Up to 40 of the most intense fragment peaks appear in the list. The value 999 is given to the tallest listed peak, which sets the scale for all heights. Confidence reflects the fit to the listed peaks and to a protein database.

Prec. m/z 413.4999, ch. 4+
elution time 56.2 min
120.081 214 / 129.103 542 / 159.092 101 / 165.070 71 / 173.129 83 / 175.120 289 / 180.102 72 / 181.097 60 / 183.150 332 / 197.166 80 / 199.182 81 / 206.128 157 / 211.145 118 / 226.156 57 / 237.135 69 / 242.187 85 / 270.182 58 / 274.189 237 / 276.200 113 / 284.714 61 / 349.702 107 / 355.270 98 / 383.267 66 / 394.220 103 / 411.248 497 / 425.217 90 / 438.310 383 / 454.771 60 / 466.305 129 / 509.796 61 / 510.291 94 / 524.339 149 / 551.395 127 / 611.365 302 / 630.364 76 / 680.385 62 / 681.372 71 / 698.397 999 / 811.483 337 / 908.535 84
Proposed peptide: LKLLM[Oxidation]QPLSSIHVR (prob. 99%)
PTMs: oxidation on M5; Chemical formula: C74H131N21O19S; Intensity explained: 65%; Cleavages seen: 9 of 13; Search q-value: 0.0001; Protein match: Telomere-associated protein RIF1 (RIF1, Q5UIP0); Residues: 317-330; Protein's organism: Homo sapiens; Neutral mass: 1649.970 Da
Peak annotations:
y1+	175.120
y2+	274.189
y3+	411.248
y3++	206.128
y5+	611.365
y6+	698.397
y6++	349.702
y7+	811.483
y8+	908.535
y8++	454.771
b2+	242.187
b3+	355.270
y3-NH3+	394.220
y6-H2O+	680.385
y6-NH3+	681.372
y9-H2O++	509.796
y9-NH3++	510.291
b5-CH4SO+	551.395
internal PL-CO	183.150
internal PL	211.145
internal HV	237.135
internal SSIH	425.217

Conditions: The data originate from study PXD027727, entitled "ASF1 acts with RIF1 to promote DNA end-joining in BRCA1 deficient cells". organism=Homo sapiens. Sample details: strain: HEK293T; material: cells; genotype: SFB tag knock-in at endogenous RIF1 N-terminus; treatment: bait: SFB-RIF1; extract: chromatin fraction, tandem affinity purification. The protease here was trypsin. MS/MS on Q Exactive HF, fragmentation by HCD.